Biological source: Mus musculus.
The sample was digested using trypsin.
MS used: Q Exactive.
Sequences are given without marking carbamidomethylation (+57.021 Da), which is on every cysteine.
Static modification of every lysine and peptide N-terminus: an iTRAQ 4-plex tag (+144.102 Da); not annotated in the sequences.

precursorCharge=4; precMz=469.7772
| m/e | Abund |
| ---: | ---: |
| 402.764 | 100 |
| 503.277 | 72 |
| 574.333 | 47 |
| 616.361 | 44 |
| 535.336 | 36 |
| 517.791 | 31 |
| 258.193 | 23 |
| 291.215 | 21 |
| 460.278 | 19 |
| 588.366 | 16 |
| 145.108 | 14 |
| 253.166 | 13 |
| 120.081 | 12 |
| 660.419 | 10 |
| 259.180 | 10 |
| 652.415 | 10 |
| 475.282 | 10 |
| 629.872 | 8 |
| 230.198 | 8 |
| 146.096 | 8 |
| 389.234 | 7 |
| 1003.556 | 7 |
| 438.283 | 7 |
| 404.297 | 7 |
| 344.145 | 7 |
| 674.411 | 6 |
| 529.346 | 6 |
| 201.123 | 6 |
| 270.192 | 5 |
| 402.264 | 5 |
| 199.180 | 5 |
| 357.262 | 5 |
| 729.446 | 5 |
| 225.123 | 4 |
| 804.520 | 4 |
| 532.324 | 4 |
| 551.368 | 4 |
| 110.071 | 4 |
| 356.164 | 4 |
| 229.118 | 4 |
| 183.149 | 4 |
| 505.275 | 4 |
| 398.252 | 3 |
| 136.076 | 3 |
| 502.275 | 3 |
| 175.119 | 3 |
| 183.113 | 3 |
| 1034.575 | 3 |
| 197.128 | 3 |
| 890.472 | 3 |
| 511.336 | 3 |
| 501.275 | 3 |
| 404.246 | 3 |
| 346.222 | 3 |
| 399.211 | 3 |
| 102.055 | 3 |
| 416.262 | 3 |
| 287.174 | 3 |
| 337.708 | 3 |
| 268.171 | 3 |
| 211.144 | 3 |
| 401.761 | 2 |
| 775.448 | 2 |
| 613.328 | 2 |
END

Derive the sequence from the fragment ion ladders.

Given a precursor m/z of 469.7772 and a charge of 4+, the neutral mass equals 1875.080 Da.

y ladder as read from the C-terminus, with water plus a proton (19.018) as the base:
y1 291.215: +272.197 = K(+144.10)
y2 438.283: +147.068 = F
y3 535.336: +97.053 = P
y5 804.520: +269.184 = a gap that fits L/I + R (order open)
y7 1034.575: +230.055 = tentatively D + D
From the final y ion to the whole peptide (MH+): 841.51 = an unresolved gap

With a proton (1.007) as the starting point, the b ladder from the N-terminus reads:
b1 258.193: +257.186 = L/I with the terminal +144.10
b2 389.234: +131.041 = M
b3 503.277: +114.043 = N
b4 616.361: +113.084 = L/I
b5 729.446: +113.085 = L/I

Across the two ladders, b 729.446 to the complement of y 1034.575: 113.07 = L/I

These singly charged ions give only part of the sequence: LMNLLL(230.055 Da)(269.184 Da)PFK. Each L may be isoleucine.

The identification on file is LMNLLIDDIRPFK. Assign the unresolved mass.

- DD: calculated 230.054, observed 230.055
- IR: calculated 269.185, observed 269.184
The peptide's calculated mass is 1875.090 Da.

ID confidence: 0.99
Annotation: F immonium = 120.081 | cleaved tag = 145.108 | internal-ID-CO = 201.123 | internal-ID = 229.118 | a1 = 230.198 | b1 = 258.193 | y3^2 = 268.171 | internal-IR = 270.192 | y1 = 291.215 | y4-NH3^2 = 337.708 | internal-IDD = 344.145 | y4^2 = 346.222 | b2 = 389.234 | y5^2 = 402.764 | y2 = 438.283 | y6^2 = 460.278 | a3 = 475.282 | b3 = 503.277 | y7^2 = 517.791 | y3 = 535.336 | y8^2 = 574.333 | a4 = 588.366 | b4 = 616.361 | y4-NH3 = 674.411 | b5 = 729.446 | y5 = 804.520 | y7 = 1034.575